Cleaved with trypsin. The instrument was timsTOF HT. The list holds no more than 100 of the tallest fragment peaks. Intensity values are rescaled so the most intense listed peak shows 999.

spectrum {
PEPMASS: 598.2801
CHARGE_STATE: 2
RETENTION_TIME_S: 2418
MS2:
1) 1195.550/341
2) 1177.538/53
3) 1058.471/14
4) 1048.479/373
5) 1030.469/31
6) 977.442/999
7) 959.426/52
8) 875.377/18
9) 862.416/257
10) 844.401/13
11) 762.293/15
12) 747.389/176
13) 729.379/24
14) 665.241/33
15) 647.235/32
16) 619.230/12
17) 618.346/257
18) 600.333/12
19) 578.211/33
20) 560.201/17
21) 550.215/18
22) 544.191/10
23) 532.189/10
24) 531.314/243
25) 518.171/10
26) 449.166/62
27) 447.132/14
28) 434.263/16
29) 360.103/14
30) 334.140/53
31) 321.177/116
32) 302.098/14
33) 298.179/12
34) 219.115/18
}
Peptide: FADDESPISSK
Confidence: 99%
Alternatives: none found
Modified residues: none; Order taken from the database: S9-K11
Ion assignments:
* 219.12 = b2
* 298.18 = int SPI
* 302.10 = int ADD
* 321.18 = y3
* 334.14 = b3
* 360.10 = int DDE
* 434.26 = y4
* 449.17 = b4
* 531.31 = y5
* 550.22 = a5
* 560.20 = b5-18
* 578.21 = b5
* 600.33 = y6-18
* 618.35 = y6
* 647.24 = b6-18
* 665.24 = b6
* 729.38 = y7-18
* 747.39 = y7
* 762.29 = b7
* 844.40 = y8-18
* 862.42 = y8
* 875.38 = b8
* 959.43 = y9-18
* 977.44 = y9
* 1030.47 = y10-18
* 1048.48 = y10
* 1195.55 = parent